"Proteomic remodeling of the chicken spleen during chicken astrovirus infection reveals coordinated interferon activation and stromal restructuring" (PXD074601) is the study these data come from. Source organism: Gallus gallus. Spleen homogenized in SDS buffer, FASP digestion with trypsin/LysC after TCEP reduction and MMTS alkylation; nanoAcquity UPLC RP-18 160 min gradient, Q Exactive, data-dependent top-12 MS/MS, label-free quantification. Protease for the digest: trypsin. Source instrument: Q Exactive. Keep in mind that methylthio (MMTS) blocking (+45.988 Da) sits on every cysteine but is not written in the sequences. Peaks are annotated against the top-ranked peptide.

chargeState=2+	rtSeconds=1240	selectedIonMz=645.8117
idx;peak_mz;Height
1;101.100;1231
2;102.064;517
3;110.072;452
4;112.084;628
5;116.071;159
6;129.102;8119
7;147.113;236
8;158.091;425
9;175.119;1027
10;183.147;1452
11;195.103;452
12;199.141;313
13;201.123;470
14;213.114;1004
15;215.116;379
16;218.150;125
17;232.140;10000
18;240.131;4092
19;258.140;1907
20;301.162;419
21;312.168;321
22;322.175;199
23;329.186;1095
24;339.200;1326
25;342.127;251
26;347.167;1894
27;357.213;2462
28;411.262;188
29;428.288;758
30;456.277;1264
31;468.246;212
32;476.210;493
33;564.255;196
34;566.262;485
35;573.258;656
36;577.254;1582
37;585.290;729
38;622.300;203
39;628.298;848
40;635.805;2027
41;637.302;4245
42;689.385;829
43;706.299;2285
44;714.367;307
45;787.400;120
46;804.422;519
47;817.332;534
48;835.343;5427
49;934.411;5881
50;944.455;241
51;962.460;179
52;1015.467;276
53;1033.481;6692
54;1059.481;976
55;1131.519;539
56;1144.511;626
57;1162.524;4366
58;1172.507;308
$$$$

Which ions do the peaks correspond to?
175.119 (y1); 232.140 (y2); 347.167 (y3); 476.210 (y4); 577.254 (y5); 706.299 (y6); 835.343 (y7); 934.411 (y8); 1033.481 (y9); 1162.524 (y10); 357.213 (b3); 456.277 (b4); 714.367 (b6); 944.455 (b8); 1059.481 (b9); 158.091 (y1-NH3); 215.116 (y2-NH3); 817.332 (y7-H2O); 1015.467 (y9-H2O); 1144.511 (y10-H2O); 240.131 (b2-H2O); 339.200 (b3-H2O); 428.288 (a4); 637.302 (prec-NH3^2)

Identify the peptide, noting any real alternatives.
{"KEVVEETEN(deam)GR": "99%"}

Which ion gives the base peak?
That's y2 at m/z 232.140, in other words the last 2 residues (GR), charge 1+.